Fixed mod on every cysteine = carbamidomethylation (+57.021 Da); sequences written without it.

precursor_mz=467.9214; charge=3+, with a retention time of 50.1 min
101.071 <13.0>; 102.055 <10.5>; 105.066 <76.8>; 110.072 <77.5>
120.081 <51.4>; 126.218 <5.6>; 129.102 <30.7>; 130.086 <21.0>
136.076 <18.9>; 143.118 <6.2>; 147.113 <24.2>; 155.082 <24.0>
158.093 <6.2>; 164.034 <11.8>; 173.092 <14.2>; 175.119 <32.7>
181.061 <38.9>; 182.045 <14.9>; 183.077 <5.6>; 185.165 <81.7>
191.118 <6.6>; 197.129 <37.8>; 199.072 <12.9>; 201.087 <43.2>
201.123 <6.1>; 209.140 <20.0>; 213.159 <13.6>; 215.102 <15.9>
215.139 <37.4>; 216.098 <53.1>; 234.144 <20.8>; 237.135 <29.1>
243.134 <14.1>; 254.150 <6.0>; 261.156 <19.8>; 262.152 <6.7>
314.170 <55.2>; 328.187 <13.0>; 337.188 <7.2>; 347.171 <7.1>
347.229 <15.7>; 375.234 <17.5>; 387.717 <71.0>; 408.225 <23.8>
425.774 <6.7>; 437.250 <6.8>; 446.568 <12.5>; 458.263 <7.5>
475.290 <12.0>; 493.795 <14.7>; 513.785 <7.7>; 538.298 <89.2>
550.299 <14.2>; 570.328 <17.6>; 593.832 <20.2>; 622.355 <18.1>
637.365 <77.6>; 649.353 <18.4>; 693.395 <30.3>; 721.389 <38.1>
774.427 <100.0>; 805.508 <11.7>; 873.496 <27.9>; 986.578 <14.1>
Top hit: SQAELVHVYSLR
Est. probability: 99%
Formula: C62H100N18O19 | Calculated monoisotopic mass: 1400.7412 Da | Matched intensity: 41% | Bond coverage: 8 of 11 | Taxon: Drosophila melanogaster | Measured neutral mass: 1400.742 Da
Fragment matches: 175.119: y1 | 375.234: y3 | 538.298: y4 | 637.365: y5 | 774.427: y6 | 387.717: y6^2 | 873.496: y7 | 437.250: y7^2 | 986.578: y8 | 493.795: y8^2 | 593.832: y10^2 | 216.098: b2 | 158.093: y1-NH3 | 649.353: y11-NH3^2 | 199.072: b2-NH3 | 101.071: imm(Q) | 102.055: imm(E) | 110.072: imm(H) | 136.076: imm(Y)
Apparently also in the isolation window: ELAFQISK/2 at m/z 468.26, with 147.113: y1 | 234.144: y2 | 243.134: b2 | 314.170: b3 | 347.229: y3 | 475.290: y4 | 622.355: y5 | 693.395: y6

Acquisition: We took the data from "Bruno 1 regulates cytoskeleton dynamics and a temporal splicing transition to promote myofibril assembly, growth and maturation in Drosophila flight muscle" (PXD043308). The sample comes from Drosophila melanogaster. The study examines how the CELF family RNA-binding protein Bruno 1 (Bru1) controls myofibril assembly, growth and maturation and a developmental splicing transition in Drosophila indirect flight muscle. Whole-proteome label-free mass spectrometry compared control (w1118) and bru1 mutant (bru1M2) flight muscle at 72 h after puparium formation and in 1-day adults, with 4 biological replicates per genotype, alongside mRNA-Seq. Sample details: material: flight muscle. The proteins had been digested by trypsin. MS instrument: Q Exactive HF | fragmentation: HCD.